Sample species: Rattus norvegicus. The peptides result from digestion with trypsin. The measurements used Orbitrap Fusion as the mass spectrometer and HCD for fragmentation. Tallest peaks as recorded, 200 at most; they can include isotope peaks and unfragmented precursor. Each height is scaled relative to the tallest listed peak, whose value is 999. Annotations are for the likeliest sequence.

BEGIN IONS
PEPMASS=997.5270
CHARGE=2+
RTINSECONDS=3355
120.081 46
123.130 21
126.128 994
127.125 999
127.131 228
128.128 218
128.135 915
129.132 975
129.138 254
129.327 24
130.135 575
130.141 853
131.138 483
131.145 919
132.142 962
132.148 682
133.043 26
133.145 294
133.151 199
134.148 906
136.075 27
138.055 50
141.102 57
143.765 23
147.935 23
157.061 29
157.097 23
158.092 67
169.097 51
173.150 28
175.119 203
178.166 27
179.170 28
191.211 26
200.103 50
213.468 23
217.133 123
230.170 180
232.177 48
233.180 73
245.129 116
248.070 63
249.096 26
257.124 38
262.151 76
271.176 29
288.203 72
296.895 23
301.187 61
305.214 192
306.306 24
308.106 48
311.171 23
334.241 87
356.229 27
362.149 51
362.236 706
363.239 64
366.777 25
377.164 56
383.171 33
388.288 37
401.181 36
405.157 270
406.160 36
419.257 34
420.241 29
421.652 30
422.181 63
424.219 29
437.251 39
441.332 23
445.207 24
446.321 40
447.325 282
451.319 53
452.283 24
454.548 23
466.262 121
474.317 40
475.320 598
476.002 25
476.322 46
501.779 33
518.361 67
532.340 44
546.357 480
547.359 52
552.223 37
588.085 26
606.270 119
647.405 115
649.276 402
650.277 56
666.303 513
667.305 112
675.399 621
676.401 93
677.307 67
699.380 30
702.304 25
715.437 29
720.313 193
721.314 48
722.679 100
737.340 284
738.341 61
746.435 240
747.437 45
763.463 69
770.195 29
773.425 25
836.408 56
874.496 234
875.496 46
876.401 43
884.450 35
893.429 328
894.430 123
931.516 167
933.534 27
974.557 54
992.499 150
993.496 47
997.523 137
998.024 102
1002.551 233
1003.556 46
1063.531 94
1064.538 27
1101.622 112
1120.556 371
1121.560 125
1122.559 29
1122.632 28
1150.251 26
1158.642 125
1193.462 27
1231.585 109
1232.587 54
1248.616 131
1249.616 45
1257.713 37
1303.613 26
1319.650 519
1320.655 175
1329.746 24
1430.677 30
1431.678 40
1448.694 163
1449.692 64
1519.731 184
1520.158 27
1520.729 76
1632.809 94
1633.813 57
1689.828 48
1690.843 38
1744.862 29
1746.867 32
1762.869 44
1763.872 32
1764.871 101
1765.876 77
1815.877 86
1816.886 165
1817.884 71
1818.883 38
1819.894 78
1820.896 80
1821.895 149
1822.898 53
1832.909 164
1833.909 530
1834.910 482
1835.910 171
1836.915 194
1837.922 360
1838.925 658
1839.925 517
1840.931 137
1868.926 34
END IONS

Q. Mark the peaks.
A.
- y1, 175.119
- y2, 262.151
- y3, 422.181
- y5, 666.303
- y6, 737.340
- y7, 836.408
- y8, 893.429
- y9, 992.499
- y10, 1063.531
- y11, 1120.556
- y12, 1248.616
- y13, 1319.650
- y14, 1448.694
- y15, 1519.731
- y16, 1632.809
- b1, 362.236
- b2, 475.320
- b3, 546.357
- b4, 675.399
- b5, 746.435
- b6, 874.496
- b7, 931.516
- b8, 1002.551
- b9, 1101.622
- b10, 1158.642
- b11, 1257.713
- y1-NH3, 158.092
- y3-NH3, 405.157
- y4-NH3, 552.223
- y5-NH3, 649.276
- y6-NH3, 720.313
- y8-NH3, 876.401
- y12-NH3, 1231.585
- y14-H2O, 1430.677
- y14-NH3, 1431.678
- a1, 334.241
- a2, 447.325
- a3, 518.361
- a4, 647.405
- a8, 974.557
- precursor^2, 997.523
- int(AP-CO), 141.102
- int(VG), 157.097
- int(AP), 169.097
- int(AQ), 200.103
- int(PF-CO), 217.133
- int(PF), 245.129
- int(C(+57.02)S), 248.070
- int(AQG), 257.124
- int(FC(+57.02)), 308.106
- imm F, 120.081
- imm C(cam), 133.043
- intact tag, 305.214
- reporter ion, 126.128
- reporter ion, 127.125
- reporter ion, 127.131
- reporter ion, 128.128
- reporter ion, 128.135
- reporter ion, 129.132
- reporter ion, 129.138
- reporter ion, 130.135
- reporter ion, 130.141
- reporter ion, 131.138
- reporter ion, 131.145
- reporter ion, 132.142
- reporter ion, 132.148
- reporter ion, 133.145
- reporter ion, 133.151
- reporter ion, 134.148
- b1 iso1, 363.239
- y3-NH3 iso1, 406.160
- b2 iso1, 476.322
- b3 iso1, 547.359
- y5-NH3 iso1, 650.277
- y5 iso1, 667.305
- b4 iso1, 676.401
- y6-NH3 iso1, 721.314
- y6 iso1, 738.341
- b5 iso1, 747.437
- b6 iso1, 875.496
- y8 iso1, 894.430
- y9 iso1, 993.496
- precursor^2 iso1, 998.024
- b8 iso1, 1003.556
- y10 iso1, 1064.538
- y11 iso1, 1121.560
- y11 iso2, 1122.559
- y12-NH3 iso1, 1232.587
- y12 iso1, 1249.616
- y13 iso1, 1320.655
- y14 iso1, 1449.692
- y15 iso1, 1520.729
- y16 iso1, 1633.813

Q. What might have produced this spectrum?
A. (+304.21)-GLAEAQGAVGVAPFC(+57.02)SR
Confidence: secure, 99%
Alternative assignments: none